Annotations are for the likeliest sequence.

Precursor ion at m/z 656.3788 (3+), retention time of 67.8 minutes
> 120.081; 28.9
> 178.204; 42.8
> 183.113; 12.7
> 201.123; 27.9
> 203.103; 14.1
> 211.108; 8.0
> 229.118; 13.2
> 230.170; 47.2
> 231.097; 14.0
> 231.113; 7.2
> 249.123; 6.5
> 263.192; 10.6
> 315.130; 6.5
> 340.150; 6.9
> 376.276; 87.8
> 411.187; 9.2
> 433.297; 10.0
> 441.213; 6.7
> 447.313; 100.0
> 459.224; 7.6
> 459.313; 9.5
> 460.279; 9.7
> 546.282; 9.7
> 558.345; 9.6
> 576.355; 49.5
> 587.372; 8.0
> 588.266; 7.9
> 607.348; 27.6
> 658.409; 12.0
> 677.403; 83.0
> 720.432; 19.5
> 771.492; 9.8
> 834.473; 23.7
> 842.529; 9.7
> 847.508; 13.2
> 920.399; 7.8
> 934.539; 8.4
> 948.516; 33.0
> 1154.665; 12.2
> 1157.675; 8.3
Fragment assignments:
120.08,immonium F
230.17,intact tag
376.28,y1
459.31,y2-64
460.28,b2
587.37,y3-64
607.35,b3
658.41,y4-64
720.43,b4
771.49,y5-64
834.47,b5
842.53,y6-64
948.52,b6
Candidate sequences:
#1 [TMT6plex]-MVFINNIALAQM[Oxidation]K[TMT6plex], probability 0.99
Molecular formula: C83[13C]8H153N19[15N]2O22S2 | Calculated monoisotopic mass: 1966.1150 Da | Precursor mass error: -0.2 ppm | Protein: Leucine-rich PPR motif-containing protein, mitochondrial (Lrpprc, Q6PB66) | Residues: 1175-1187 | Observed mass: 1966.115 Da | Stretches of unproven order: M1-V2, I7-M12

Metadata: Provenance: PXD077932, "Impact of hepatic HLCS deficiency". The material is from Mus musculus. The sample: run type: fraction series; material: liver; genotype: Hlcs floxed; time: 24 h fasted; tmt mix: eGFP-injected control and iCre-injected Hlcs liver knockout; fraction: 24. Digestion: trypsin. Tandem mass spectra were obtained on Orbitrap Fusion Lumos by means of HCD fragmentation.